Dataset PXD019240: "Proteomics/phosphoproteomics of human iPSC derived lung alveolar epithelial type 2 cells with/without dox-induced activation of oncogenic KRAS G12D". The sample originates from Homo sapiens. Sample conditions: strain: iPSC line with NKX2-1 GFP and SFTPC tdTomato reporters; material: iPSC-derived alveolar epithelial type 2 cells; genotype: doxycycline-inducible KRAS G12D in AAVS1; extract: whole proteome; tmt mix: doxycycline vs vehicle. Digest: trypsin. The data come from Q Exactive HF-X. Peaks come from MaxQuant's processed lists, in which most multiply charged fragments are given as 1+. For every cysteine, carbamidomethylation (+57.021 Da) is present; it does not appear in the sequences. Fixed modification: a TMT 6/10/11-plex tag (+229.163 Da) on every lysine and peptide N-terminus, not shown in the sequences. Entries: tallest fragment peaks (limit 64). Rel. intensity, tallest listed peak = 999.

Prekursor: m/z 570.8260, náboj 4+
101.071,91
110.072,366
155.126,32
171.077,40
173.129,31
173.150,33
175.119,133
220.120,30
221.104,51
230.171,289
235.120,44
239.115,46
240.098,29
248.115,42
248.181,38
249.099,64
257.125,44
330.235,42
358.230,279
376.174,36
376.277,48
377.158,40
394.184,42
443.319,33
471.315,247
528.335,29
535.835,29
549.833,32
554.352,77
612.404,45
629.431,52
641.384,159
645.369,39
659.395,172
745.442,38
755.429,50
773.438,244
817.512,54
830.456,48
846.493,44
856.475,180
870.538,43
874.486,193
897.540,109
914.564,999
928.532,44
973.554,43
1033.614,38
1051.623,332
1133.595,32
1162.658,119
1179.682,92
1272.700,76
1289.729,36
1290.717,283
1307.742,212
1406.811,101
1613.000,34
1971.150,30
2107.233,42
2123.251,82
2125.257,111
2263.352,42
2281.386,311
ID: QLTSNTVQQHPSTPKR
Confidence: 0.99
Elemental formula: C92[13C]8H168N28[15N]2O30 | Matched intensity: 77% | Bond coverage: 12 of 15 | From protein: Nuclear factor of activated T-cells 5 (NFAT5, O94916) | Protein's organism: Homo sapiens | Stretches of unproven order: T3-S4, S12-T13, P14-K15
Fragment assignments:
101.071,91 immonium Q
110.072,366 immonium H
155.126,32 unknown
171.077,40 unknown
173.129,31 unknown
173.150,33 unknown
175.119,133 y1
220.120,30 unknown
221.104,51 unknown
230.171,289 cleaved tag
235.120,44 int HP
239.115,46 unknown
240.098,29 unknown
248.115,42 unknown
248.181,38 unknown
249.099,64 unknown
257.125,44 int QQ
330.235,42 a1
358.230,279 b1
376.174,36 unknown
376.277,48 unknown
377.158,40 unknown
394.184,42 int QQH
443.319,33 a2
471.315,247 b2
528.335,29 unknown
535.835,29 unknown
549.833,32 unknown
554.352,77 b3-18
612.404,45 y3-17
629.431,52 y3
641.384,159 b4-18
645.369,39 y9-18^2+
659.395,172 b4
745.442,38 a5
755.429,50 b5-18
773.438,244 b5
817.512,54 y5
830.456,48 unknown
846.493,44 a6
856.475,180 b6-18
870.538,43 unknown
874.486,193 b6
897.540,109 y6-17
914.564,999 y6
928.532,44 unknown
973.554,43 b7
1033.614,38 y7-18
1051.623,332 y7
1133.595,32 unknown
1162.658,119 y8-17
1179.682,92 y8
1272.700,76 unknown
1289.729,36 y9-18
1290.717,283 y9-17
1307.742,212 y9
1406.811,101 y10
1613.000,34 unknown
1971.150,30 unknown
2107.233,42 unknown
2123.251,82 unknown
2125.257,111 unknown
2263.352,42 unknown
2281.386,311 unknown